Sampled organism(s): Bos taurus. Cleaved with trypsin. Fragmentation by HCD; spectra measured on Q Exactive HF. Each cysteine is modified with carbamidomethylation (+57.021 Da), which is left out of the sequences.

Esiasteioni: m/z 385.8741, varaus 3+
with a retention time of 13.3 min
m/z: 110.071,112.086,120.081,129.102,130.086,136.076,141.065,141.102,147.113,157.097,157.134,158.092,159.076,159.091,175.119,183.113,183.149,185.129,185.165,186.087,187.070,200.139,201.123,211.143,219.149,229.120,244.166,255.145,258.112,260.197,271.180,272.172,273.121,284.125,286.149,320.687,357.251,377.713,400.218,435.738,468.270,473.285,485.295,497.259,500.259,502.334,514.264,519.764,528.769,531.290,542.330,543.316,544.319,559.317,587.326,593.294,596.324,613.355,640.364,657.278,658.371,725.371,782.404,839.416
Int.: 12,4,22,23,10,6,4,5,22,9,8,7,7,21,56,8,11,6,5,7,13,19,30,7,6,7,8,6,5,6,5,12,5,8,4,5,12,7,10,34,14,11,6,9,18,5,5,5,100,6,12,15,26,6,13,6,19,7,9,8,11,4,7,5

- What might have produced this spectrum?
  - VGEAWQGRPR (prob. 0.99)

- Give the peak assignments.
  y1+ at 175.119 | y2+ at 272.172 | y4+ at 485.295 | y5+ at 613.355 | y6++ at 400.218 | y7++ at 435.738 | y8++ at 500.259 | y9++ at 528.769 | b2+ at 157.097 | y1-NH3+ at 158.092 | y2-NH3+ at 255.145 | y4-NH3+ at 468.270 | y5-NH3+ at 596.324 | y6-NH3+ at 782.404 | y9-H2O++ at 519.764 | a2+ at 129.102 | int(GE-CO) at 159.076 | int(QG) at 186.087 | int(GE) at 187.070 | immonium R-NH3 at 112.086 | immonium W at 159.091